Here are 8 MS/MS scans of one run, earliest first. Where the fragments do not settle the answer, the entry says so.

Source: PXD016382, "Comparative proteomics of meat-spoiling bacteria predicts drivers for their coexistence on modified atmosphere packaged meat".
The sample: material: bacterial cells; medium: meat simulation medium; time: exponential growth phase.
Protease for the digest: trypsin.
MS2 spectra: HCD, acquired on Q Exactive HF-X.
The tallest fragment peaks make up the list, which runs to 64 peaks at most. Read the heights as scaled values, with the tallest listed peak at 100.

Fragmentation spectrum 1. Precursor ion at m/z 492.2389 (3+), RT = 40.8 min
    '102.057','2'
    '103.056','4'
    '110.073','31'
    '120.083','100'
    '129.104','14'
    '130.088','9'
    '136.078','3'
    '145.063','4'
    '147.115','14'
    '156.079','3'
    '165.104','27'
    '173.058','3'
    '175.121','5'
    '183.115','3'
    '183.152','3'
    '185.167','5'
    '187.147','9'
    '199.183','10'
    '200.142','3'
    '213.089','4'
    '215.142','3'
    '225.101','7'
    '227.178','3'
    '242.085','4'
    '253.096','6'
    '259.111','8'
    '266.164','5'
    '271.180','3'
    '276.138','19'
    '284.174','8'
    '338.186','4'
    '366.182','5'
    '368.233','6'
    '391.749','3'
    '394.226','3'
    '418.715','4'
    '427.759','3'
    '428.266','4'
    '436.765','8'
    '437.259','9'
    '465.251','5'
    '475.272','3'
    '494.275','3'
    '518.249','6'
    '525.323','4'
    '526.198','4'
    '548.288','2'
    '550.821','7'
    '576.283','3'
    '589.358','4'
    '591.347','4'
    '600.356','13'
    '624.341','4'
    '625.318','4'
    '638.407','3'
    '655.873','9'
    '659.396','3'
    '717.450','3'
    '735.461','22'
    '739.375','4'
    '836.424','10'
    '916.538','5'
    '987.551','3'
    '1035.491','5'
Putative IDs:
  N[Deamidated]GESHLPDGSFSVK (confidence 0.85)
Modified residues: deamidation on N1
Molecular formula: C63H95N17O24
From protein: Organic hydroperoxide resistance protein (RAK27_09545, A0AAW9K668)
Location: 19-32
Annotation: 120.08 [F immonium]; 110.07 [H immonium]; 129.10 [y1-H2O]; 147.12 [y1]; 836.42 [y8]; 130.09 [y1-NH3]; 739.38 [y7]; 418.72 [y8++]; 624.34 [y6]; 145.06 [a2]; 338.19 [int SHL]; 526.20 [b5]; 173.06 [b2]; 102.06 [E immonium]

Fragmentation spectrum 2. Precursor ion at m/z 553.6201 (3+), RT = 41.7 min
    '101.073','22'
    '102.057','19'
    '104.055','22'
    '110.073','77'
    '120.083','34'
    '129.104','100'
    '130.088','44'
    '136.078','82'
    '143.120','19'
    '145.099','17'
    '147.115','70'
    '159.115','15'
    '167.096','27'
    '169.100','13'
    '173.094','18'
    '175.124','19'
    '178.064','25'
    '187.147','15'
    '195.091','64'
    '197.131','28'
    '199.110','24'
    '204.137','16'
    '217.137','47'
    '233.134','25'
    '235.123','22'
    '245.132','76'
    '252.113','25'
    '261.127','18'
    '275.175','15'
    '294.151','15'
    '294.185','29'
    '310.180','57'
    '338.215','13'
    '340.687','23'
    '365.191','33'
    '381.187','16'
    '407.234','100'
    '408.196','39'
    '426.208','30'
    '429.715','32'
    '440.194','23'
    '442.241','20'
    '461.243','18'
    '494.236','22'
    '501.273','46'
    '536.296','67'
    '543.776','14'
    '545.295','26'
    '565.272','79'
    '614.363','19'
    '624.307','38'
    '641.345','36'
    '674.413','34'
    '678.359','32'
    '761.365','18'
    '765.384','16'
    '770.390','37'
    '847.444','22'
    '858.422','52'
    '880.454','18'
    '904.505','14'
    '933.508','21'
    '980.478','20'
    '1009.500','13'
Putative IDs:
  KVMWYGSQIAEAM[Oxidation]K with an M+1 precursor (confidence 0.90)
Modified residues: oxidation on M13
Molecular formula: C74H116N18O21S2
From protein: Glutathione reductase (gorA, A0AAW9JQB9)
Location: 51-64
Annotation: 129.10 [y1-H2O]; 136.08 [Y immonium]; 565.27 [y5]; 147.12 [y1]; 501.27 [y5-CH4SO]; 130.09 [y1-NH3]; 365.19 [y3]; 678.36 [y6]; 545.30 [b4]; 104.06 [M immonium]; 494.24 [y4]; 101.07 [Q immonium]; 980.48 [b8]; 614.36 [y6-CH4SO]; 102.06 [E immonium]; 765.38 [b6]; 294.15 [y2]

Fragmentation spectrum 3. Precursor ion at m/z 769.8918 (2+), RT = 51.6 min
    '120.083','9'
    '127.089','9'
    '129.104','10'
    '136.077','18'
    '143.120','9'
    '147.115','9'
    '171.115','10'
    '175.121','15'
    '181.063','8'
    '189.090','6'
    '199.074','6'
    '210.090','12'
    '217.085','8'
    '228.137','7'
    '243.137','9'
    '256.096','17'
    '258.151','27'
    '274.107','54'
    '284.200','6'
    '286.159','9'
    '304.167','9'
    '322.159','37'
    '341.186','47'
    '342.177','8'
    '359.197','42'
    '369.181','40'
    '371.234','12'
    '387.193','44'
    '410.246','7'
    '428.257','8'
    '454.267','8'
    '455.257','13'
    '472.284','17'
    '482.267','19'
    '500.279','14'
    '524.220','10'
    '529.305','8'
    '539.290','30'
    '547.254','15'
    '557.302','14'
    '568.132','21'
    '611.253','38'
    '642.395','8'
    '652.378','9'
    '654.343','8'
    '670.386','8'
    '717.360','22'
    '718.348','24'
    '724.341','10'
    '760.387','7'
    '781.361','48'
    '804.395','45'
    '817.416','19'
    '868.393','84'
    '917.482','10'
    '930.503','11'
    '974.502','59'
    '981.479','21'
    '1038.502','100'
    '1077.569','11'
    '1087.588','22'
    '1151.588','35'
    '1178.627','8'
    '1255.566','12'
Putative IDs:
  ESGLLGLSGISSDM[Oxidation]R with an M+1 precursor (confidence 0.99)
Modified residues: oxidation on M14
Molecular formula: C62H108N18O25S
From protein: Acetate kinase (ackA, A0AAW9K028)
Location: 271-285
Annotation: 1038.50 [y10]; 868.39 [y8]; 974.50 [y10-CH4SO]; 274.11 [b3]; 781.36 [y7]; 804.40 [y8-CH4SO]; 387.19 [b4]; 359.20 [a4]; 369.18 [b4-H2O]; 611.25 [y5]; 322.16 [y2]; 1151.59 [y11]; 539.29 [b6-H2O]; 258.15 [int SGL]; 1087.59 [y11-CH4SO]; 717.36 [y7-CH4SO]; 981.48 [y9]; 482.27 [b5-H2O]; 256.10 [b3-H2O]; 472.28 [a5]; 175.12 [y1]; 547.25 [y5-CH4SO]; 557.30 [b6]; 500.28 [b5]; 371.23 [int SGLL]; 524.22 [y4]; 171.12 [int GL]; 724.34 [y6]; 917.48 [y9-CH4SO]; 652.38 [b7-H2O]; 143.12 [int GL-CO]; 529.31 [a6]; 642.40 [a7]; 670.39 [b7]; 217.09 [b2]; 760.39 [parent-H2O++]; 284.20 [int GLL]; 199.07 [b2-H2O]; 189.09 [a2]

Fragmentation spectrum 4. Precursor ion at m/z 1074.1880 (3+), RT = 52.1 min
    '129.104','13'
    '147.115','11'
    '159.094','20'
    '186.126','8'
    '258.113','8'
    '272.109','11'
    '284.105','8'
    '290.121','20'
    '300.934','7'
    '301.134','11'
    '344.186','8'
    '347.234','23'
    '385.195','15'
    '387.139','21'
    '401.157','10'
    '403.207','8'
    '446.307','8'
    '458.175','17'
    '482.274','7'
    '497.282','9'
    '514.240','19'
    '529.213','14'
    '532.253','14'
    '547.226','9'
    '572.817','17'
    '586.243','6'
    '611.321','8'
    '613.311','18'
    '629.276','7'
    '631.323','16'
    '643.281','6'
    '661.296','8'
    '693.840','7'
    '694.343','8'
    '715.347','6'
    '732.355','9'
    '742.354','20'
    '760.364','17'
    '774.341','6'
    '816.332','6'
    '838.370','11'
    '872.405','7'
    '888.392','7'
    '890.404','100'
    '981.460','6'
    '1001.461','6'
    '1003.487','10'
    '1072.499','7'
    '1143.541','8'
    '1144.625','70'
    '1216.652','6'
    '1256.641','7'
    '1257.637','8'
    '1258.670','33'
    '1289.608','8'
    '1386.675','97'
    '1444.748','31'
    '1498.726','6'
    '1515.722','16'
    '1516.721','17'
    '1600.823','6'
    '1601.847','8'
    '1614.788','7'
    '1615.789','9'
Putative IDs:
  EQM[Oxidation]AAGKPETTEEEAGVWNPEETELVSLK with an M+2 precursor (confidence 0.90)
Modified residues: oxidation on M3
Molecular formula: C137H216N34O53S
From protein: Methionine--tRNA ligase (metG, A0AAW9JS14)
Location: 533-561
Annotation: 1144.63 [y10]; 1258.67 [y11]; 1444.75 [y12]; 347.23 [y3]; 387.14 [b3-H2O]; 159.09 [W immonium]; 290.12 [int M[Oxidation]AA]; 572.82 [y10++]; 458.18 [b4-H2O]; 529.21 [b5-H2O]; 129.10 [y1-H2O]; 838.37 [b16++]; 147.12 [y1]; 547.23 [b5]; 258.11 [b2]; 446.31 [y4]; 344.19 [int TEL]; 774.34 [b14++]; 586.24 [b6-H2O]

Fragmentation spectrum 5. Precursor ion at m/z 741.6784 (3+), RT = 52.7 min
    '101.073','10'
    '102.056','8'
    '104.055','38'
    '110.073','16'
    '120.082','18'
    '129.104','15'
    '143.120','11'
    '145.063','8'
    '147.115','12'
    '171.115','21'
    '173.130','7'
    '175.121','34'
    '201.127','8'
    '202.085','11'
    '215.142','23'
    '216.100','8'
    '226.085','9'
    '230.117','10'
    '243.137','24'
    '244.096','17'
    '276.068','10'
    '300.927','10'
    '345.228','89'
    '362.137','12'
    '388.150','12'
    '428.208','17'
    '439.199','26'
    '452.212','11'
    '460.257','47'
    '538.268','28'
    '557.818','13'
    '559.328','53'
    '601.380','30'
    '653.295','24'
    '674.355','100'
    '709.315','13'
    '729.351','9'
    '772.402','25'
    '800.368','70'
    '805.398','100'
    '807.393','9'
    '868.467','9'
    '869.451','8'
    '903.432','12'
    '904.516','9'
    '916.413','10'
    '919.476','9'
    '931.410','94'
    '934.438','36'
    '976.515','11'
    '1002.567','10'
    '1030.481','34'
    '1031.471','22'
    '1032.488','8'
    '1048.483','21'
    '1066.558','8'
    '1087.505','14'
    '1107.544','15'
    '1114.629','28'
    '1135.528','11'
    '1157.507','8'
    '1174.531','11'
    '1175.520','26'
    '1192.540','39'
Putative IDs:
  SDVHVDFMVGSNEMDVDGIR with an M+1 precursor (confidence 0.99)
Modified residues: none
Molecular formula: C92H144N26O34S2
From protein: Aminopeptidase (RAK27_08265, A0AAW9JPS3)
Location: 378-397
Annotation: 805.40 [y7]; 674.36 [y6]; 931.41 [b8]; 345.23 [y3]; 800.37 [b7]; 559.33 [y5]; 460.26 [y4]; 1192.54 [y11]; 104.06 [M immonium]; 934.44 [y8]; 1030.48 [b9]; 175.12 [y1]; 538.27 [b5]; 1175.52 [y11-NH3]; 439.20 [b4]; 653.30 [b6]; 171.12 [int GI]; 1048.48 [y9]; 120.08 [F immonium]; 244.10 [int NE]; 110.07 [H immonium]; 1087.51 [b10]; 709.32 [b13++]; 388.15 [int GSNE]; 202.09 [int SN]; 1174.53 [b11]; 1135.53 [y10]; 143.12 [int GI-CO]; 226.09 [int NE-H2O]; 145.06 [int GS]; 102.06 [E immonium]; 216.10 [int NE-CO]

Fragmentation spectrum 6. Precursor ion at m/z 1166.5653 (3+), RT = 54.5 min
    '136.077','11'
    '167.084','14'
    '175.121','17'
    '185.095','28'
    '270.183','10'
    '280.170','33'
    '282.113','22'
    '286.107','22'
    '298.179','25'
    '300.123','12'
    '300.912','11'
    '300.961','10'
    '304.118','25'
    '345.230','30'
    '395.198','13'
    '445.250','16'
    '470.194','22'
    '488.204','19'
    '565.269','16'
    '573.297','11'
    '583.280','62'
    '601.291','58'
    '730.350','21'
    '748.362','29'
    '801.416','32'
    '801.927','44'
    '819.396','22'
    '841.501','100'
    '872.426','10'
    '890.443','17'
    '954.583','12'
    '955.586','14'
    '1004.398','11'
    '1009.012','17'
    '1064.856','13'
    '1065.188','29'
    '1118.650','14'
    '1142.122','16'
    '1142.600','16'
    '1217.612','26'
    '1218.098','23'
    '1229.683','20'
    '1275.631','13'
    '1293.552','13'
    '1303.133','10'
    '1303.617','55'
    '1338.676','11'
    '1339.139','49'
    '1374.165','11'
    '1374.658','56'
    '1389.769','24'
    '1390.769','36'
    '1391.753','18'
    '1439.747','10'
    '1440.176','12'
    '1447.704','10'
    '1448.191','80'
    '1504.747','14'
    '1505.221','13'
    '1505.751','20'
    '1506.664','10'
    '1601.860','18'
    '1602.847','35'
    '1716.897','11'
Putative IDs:
  TSDEAIFAAGDSC[Carbamidomethyl]AVHYN[Deamidated]PTGGSAYIPLATNAVR (confidence 0.30)
  TSDEAIFAAGDSC[Carbamidomethyl]AVHYNPTGGSAYIPLATNAVR with an M+1 precursor (confidence 0.30)
Deamidation and a 13C precursor both add about 1 Da.
Annotation for the leading candidate: 841.50 [y8]; 1390.77 [y14 M+1]; 345.23 [y3]; 304.12 [b3]; 1389.77 [y14]; 286.11 [b3-H2O]; 175.12 [y1]; 955.59 [y9 M+1]; 954.58 [y9]; 136.08 [Y immonium]

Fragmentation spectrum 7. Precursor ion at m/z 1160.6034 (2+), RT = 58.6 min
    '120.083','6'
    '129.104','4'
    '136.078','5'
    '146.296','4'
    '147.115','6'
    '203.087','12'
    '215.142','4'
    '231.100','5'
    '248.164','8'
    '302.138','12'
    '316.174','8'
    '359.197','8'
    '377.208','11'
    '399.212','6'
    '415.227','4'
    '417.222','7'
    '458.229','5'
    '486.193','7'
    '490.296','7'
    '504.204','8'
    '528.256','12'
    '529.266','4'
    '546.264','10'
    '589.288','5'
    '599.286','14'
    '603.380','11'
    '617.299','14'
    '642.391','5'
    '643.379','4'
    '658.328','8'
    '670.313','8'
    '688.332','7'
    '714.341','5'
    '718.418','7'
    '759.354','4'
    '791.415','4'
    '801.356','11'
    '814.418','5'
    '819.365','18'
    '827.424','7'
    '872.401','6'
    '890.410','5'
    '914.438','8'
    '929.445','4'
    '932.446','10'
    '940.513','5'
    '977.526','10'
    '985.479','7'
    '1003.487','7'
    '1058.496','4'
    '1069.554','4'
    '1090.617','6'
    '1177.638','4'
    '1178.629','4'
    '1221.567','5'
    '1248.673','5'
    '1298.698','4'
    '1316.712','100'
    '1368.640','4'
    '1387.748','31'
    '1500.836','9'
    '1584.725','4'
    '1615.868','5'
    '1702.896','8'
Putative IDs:
  AMITEASDLAPELSTADLIETK with an M+1 precursor (confidence 0.99)
Modified residues: none
Molecular formula: C99H167N23O38S
From protein: FAD-dependent oxidoreductase (RAK27_10375, A0AAW9JU63)
Location: 285-306
Annotation: 1316.71 [y12]; 1387.75 [y13]; 819.37 [b8]; 617.30 [b6]; 302.14 [int TEA]; 203.09 [b2]; 528.26 [b5-H2O]; 377.21 [y3]; 801.36 [b8-H2O]; 603.38 [y5]; 977.53 [y9]; 932.45 [b9]; 546.26 [b5]; 1500.84 [y14]; 248.16 [y2]; 914.44 [b9-H2O]; 359.20 [y3-H2O]; 316.17 [b3]; 1702.90 [y16]; 1003.49 [b10]; 490.30 [y4]; 985.48 [b10-H2O]; 417.22 [b4]; 399.21 [b4-H2O]; 147.12 [y1]; 1090.62 [y10]; 1615.87 [y15]; 231.10 [int TE]; 415.23 [int ITEA]; 215.14 [int IT]; 1298.70 [y12-H2O]; 129.10 [y1-H2O]

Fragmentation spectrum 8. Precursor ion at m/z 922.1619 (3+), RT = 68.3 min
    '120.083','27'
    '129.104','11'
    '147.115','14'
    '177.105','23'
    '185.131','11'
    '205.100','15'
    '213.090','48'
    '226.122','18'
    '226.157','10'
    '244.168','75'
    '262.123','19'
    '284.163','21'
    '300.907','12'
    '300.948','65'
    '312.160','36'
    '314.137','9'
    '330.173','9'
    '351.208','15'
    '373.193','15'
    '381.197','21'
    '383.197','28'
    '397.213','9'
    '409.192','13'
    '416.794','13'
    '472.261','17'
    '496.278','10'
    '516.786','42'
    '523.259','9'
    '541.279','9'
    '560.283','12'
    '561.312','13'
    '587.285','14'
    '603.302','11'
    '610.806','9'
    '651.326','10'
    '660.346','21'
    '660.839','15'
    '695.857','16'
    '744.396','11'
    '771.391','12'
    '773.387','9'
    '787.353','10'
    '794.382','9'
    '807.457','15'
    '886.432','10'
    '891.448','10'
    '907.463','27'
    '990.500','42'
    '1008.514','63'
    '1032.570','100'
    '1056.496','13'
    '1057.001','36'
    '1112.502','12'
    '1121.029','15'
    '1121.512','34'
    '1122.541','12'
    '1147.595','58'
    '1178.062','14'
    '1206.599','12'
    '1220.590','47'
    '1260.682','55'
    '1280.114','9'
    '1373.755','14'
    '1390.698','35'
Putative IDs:
  YPLADYALTPDVAIIDPQFVMSVPK with an M+1 precursor (confidence 0.98)
Modified residues: none
Molecular formula: C130H199N27O37S
From protein: Aldehyde-alcohol dehydrogenase (adhE, A0AAW9JXB7)
Location: 629-653
Annotation: 1032.57 [y9]; 244.17 [y2]; 1008.51 [b9]; 1147.60 [y10]; 1260.68 [y11]; 213.09 [int PD]; 1220.59 [b11]; 990.50 [b9-H2O]; 516.79 [y9++]; 312.16 [int PDV]; 1390.70 [b13]; 383.20 [int PDVA]; 907.46 [b8]; 120.08 [F immonium]; 284.16 [int SVP]; 226.12 [int PQ]; 472.26 [int PQFV]; 373.19 [int PQF]; 807.46 [y7]; 1373.76 [y12]; 147.12 [y1]; 561.31 [y5]; 560.28 [b5]; 603.30 [int PQFVM]; 129.10 [y1-H2O]; 185.13 [int LA]; 496.28 [int PDVAI]; 226.16 [y2-H2O]; 397.21 [int PLAD]; 794.38 [b7]; 314.14 [int TPD]